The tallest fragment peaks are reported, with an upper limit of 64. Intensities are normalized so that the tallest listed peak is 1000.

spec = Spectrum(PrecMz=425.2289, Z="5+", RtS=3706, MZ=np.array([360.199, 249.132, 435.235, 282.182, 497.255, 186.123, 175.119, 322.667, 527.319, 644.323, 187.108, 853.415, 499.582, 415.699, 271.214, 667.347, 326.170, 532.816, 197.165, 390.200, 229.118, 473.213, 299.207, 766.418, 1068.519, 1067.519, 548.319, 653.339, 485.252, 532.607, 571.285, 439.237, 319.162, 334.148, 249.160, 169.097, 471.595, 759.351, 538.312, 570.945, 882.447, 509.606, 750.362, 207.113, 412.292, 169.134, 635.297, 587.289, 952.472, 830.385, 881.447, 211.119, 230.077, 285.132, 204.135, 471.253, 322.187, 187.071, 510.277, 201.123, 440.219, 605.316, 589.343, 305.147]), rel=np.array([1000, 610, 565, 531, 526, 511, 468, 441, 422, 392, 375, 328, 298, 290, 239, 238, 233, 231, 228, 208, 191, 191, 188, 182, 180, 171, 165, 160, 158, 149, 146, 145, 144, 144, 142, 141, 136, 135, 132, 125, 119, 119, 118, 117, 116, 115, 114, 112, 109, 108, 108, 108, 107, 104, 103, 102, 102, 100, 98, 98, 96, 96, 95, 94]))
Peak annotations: 175.119: y1+ +R; 360.199: y3+ +GQ; 497.255: y4+ +H; 249.132: y4++; 644.323: y5+ +F; 322.667: y5++; 759.351: y6+ +D; 830.385: y7+ +A; 415.699: y7++; 473.213: y8++ +D; 635.297: y11++ +PNL; 499.582: y13+++ +AR; 532.607: y14+++ +V; 570.945: y15+++ +D; 299.207: b2+ +K(+57.02)I; 412.292: b3+ +I; 527.319: b4+ +D; 532.816: b9++; 282.182: b2-NH3+; 271.214: a2+; 187.071: DA internal; 201.123: ID-CO internal; 229.118: ID internal; 285.132: FH internal; 439.237: ARPN internal
ID: K(+57.02)IIDVARPNLDADFHGQR
ID confidence: moderate
Runners-up: (+57.02)-KIIDVARPNLDADFHGQR [very low]
The doubt is over which residue is modified.
Source protein: Phosphoribosylformylglycinamidine cyclo-ligase (purM, Q1LJ92) | Protein's organism: Cupriavidus metallidurans | Observed mass: 2121.108 Da

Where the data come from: The sample originates from Cupriavidus metallidurans CH34. Protease used: trypsin. Instrument: Orbitrap Exploris 480 (fragmentation by HCD).